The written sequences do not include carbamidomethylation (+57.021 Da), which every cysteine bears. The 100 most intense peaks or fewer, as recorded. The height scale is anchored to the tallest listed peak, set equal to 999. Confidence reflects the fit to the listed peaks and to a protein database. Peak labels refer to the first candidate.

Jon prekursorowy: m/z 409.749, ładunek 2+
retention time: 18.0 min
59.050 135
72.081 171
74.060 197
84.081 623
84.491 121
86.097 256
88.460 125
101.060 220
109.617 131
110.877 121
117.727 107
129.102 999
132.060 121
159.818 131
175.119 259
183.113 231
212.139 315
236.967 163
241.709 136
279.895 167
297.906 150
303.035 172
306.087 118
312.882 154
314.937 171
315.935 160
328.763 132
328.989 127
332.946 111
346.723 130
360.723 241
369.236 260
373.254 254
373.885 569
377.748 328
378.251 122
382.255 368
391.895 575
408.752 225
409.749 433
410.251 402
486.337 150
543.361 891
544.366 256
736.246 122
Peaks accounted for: 543.361 = y5+; 84.081 = immonium K-NH3; 409.749 = parent++; 410.251 = parent++ M+1; 377.748 = parent-CH4SO++; 212.139 = b2-CH4SO+; 175.119 = y1+; 86.097 = immonium L/I; 544.366 = y5+ M+1; 378.251 = parent-CH4SO++ M+1
Sequence: KM[Oxidation]AILAR
Certainty: favoured
Alternatives: M[Oxidation]KGIVVR (outside chance)
Neutral mass: 817.483 Da

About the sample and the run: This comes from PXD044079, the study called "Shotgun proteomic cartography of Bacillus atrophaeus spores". The sample material stems from Bacillus atrophaeus ATCC 9372. Sample details: strain: ATCC 9372; material: spores; extract: SDS-PAGE single band, trypsin digest. Digest: trypsin. Data were collected on Q Exactive HF.